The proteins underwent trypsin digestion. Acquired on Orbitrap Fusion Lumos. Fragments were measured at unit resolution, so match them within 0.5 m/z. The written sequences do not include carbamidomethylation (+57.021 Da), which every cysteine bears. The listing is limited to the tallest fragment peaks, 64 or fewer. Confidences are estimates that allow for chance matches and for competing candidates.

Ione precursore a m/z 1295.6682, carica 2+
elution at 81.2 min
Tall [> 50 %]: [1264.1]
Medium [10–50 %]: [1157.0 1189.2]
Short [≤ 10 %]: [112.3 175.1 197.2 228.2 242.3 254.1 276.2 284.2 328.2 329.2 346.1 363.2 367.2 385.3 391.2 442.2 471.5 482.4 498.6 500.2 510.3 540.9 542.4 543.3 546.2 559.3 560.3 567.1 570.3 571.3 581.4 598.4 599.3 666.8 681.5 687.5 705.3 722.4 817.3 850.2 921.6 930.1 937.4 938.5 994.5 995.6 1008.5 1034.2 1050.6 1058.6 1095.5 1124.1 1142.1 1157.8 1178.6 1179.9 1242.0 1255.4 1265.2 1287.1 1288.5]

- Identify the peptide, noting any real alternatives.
  #1 VDLNRPM[Oxidation]SEILQQLSQYPVSTR | firm, 99%

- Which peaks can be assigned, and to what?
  [(175.1, "y1"), (559.3, "y5"), (598.4, "b5"), (542.4, "y5-NH3"), (599.3, "b5 isotope"), (722.4, "y6"), (570.3, "a5"), (346.1, "y3-NH3"), (543.3, "y5-NH3 isotope"), (937.4, "y8"), (276.2, "y2"), (1050.6, "y9"), (705.3, "y6-NH3"), (581.4, "b5-NH3"), (938.5, "y8 isotope"), (560.3, "y5 isotope")]

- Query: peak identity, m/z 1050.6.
  m/z 1050.6 is identified as y9, representing the last 9 residues (LSQYPVSTR), charge 1+.